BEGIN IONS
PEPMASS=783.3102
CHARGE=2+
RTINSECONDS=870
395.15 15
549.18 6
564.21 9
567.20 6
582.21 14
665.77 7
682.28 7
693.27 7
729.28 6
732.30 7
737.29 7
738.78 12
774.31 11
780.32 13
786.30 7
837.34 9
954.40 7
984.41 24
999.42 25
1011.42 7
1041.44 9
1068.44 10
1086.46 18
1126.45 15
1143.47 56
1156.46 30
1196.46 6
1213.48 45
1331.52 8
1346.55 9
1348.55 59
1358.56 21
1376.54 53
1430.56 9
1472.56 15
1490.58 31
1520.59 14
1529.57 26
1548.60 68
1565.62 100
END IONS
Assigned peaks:
ion	m/z
y6	582.21
y7	729.28
y8	786.30
y10	999.42
y11	1086.46
y12	1143.47
y14²⁺	682.28
b6	567.20
b8	780.32
b9	837.34
b10	984.41
b11	1041.44
b12	1156.46
b13	1213.48
b14	1376.54
b15	1490.58
y11-H2O	1068.44
y12-NH3	1126.45
b13-NH3	1196.46
b15-H2O	1472.56
b15-NH3²⁺	737.29
a14	1348.55
prec-H2O²⁺	774.31
prec	1565.62
Top candidate: SDGYGSGRGFGDGYNG (0.99)
Modifications: none | Chemical formula: C65H88N20O26 | Calculated monoisotopic mass: 1564.6179 Da | Intensity explained: 71% | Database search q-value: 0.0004 | Taxon: Homo sapiens | Precursor neutral mass: 1564.606 Da | Order not fixed by the main ion series: S1-D2, G3-Y4, G7-R8

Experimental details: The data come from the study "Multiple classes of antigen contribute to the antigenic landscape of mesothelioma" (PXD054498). Sample organism: Homo sapiens. Note that the peptides were measured with no protease digestion. Instrument for these spectra: Bruker Daltonics timsTOF series.